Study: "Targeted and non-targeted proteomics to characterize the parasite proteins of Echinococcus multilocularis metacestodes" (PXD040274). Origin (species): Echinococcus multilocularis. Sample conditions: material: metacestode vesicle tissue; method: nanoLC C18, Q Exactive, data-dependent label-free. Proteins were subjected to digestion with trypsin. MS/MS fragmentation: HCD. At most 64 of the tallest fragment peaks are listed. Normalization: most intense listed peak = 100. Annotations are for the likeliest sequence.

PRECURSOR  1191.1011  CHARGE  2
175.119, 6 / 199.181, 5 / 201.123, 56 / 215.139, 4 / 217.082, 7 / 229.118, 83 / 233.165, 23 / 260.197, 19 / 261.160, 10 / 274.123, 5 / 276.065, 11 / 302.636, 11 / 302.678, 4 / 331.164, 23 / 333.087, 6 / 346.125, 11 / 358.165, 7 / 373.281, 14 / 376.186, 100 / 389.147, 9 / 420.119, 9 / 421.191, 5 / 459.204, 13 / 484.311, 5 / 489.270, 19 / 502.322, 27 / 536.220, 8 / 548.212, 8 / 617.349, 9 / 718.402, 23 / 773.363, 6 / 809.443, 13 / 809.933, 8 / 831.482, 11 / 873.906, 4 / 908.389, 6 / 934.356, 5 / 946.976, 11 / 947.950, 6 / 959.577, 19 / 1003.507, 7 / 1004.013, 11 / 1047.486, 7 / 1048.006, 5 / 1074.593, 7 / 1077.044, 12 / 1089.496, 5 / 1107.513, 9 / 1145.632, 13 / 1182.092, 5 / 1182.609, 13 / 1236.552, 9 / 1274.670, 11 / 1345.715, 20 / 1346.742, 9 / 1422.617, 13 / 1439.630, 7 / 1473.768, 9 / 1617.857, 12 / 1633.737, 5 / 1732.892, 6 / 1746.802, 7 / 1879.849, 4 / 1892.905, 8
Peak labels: y2 = 260.197; y3 = 373.281; y4 = 502.322; y5 = 617.349; y6 = 718.402; y7 = 831.482; y8 = 959.577; y9 = 1074.593; y10 = 1145.632; y11 = 1274.670; y12 = 1345.715; y15 = 1617.857; y15++ = 809.443; y16 = 1732.892; y17 = 1892.905; y17++ = 946.976; y18++ = 1003.507; y19++ = 1077.044; b2 = 229.118; b3 = 376.186; b4 = 489.270; b8 = 908.389; b10 = 1107.513; b11 = 1236.552; b13 = 1422.617; b17 = 1879.849; y4-H2O = 484.311; b10-H2O = 1089.496; a2 = 201.123; parent-H2O++ = 1182.092; IT internal = 215.139; TD internal = 217.082; IF-CO internal = 233.165; IF internal = 261.160; IC(+57.02) internal = 274.123; C(+57.02)D internal = 276.065; C(+57.02)DG internal = 333.087; TDE internal = 346.125; IC(+57.02)D internal = 389.147; C(+57.02)DGS internal = 420.119; FIC(+57.02) internal = 421.191; ITDE internal = 459.204; FIC(+57.02)D internal = 536.220; y18++ iso1 = 1004.013
Assignment: DIFIC(+57.02)DGSKAEADKITDELLK
Confidence: confident
Modifications: carbamidomethylation on C5; Share of listed intensity explained: 82%; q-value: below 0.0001; Observed mass: 2380.188 Da; Residues the ladder does not order: D1-I2, G7-S8, L20-K21